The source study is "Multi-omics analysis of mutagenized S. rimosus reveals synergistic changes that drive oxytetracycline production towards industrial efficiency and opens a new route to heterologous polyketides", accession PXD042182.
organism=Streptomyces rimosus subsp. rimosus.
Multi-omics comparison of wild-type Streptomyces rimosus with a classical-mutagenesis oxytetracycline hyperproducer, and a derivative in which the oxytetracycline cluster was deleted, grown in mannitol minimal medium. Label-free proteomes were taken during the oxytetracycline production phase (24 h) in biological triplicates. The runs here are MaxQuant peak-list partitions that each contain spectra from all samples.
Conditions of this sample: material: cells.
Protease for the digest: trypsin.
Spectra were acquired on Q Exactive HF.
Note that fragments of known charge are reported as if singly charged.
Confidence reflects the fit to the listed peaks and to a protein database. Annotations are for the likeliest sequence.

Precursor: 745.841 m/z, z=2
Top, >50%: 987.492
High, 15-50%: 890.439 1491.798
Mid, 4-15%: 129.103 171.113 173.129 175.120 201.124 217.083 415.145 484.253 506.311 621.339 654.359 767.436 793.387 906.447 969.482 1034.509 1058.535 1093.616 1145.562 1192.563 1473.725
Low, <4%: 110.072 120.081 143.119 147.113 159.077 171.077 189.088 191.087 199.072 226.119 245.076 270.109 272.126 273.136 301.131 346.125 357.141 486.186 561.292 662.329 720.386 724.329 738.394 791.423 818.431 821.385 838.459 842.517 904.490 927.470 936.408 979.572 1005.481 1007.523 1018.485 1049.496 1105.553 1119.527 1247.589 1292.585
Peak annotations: 987.492 [y9], 890.439 [y8], 217.083 [b2], 175.120 [y1], 621.339 [y5], 969.482 [y9-H2O], 506.311 [y4], 793.387 [y7], 1058.535 [y10], 1145.562 [y11], 415.145 [b4-H2O], 346.125 [b3], 189.088 [a2], 199.072 [b2-H2O], 270.109 [int(PGD)], 245.076 [int(DE)], 486.186 [b5-H2O], 159.077 [int(SA)], 120.081 [imm. F]
Match: TDESAPPGDDFLAR
Confidence in the match: 0.99
Mods: none; Theoretical neutral mass: 1489.6685 Da; Intensity explained: 55%; Bonds covered: 9 of 13; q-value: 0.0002; Protein match: Epimerase family protein (SRIMR7_30045, A0ABY3Z7W8); Protein positions: 155-168; Organism: Streptomyces rimosus; Residues the ladder does not order: T1-D2, G8-D9, F11-A13